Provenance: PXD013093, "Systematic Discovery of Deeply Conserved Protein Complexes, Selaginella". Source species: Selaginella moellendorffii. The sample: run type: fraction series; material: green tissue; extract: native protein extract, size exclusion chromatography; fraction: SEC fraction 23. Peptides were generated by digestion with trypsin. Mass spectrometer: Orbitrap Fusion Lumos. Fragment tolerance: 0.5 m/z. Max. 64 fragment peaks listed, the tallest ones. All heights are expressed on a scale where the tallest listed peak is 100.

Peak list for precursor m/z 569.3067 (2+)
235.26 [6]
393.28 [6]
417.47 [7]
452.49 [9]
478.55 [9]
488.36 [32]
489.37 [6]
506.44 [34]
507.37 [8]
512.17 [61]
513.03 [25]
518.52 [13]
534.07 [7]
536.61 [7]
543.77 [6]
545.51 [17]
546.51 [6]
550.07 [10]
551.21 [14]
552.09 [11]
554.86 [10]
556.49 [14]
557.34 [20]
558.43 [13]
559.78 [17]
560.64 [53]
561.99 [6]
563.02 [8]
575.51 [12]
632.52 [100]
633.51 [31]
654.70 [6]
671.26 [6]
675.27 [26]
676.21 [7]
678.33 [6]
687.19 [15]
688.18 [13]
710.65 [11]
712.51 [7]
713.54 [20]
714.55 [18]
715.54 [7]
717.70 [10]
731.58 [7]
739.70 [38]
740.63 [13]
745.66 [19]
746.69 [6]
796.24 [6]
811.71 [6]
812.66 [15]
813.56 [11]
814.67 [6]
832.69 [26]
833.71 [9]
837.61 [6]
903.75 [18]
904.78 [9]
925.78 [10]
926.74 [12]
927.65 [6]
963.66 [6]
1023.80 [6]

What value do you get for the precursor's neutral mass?
The expression (m/z − 1.00728) × 2 evaluates to 1136.599 Da.

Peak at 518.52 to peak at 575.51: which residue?
That is a gap of 56.99, so it matches glycine (G) (residue mass 57.02).

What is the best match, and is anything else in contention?
AYASLGGPFVR, 0.99

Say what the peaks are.
518.52 = y4 | 575.51 = y5 | 632.52 = y6 | 745.66 = y7 | 832.69 = y8 | 903.75 = y9 | 452.49 = y9^2 | 534.07 = y10^2 | 235.26 = b2 | 393.28 = b4 | 506.44 = b5 | 963.66 = b10 | 488.36 = b5-H2O | 545.51 = b6-H2O | 560.64 = precursor-H2O^2 | 489.37 = b5-H2O M+1 | 507.37 = b5 M+1 | 546.51 = b6-H2O M+1 | 633.51 = y6 M+1 | 746.69 = y7 M+1 | 833.71 = y8 M+1 | 904.78 = y9 M+1

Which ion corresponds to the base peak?
The peak at m/z 632.52 belongs to y6, i.e. the last 6 residues (GGPFVR), charge 1+.

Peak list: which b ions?
b2, b4, b5 and b10.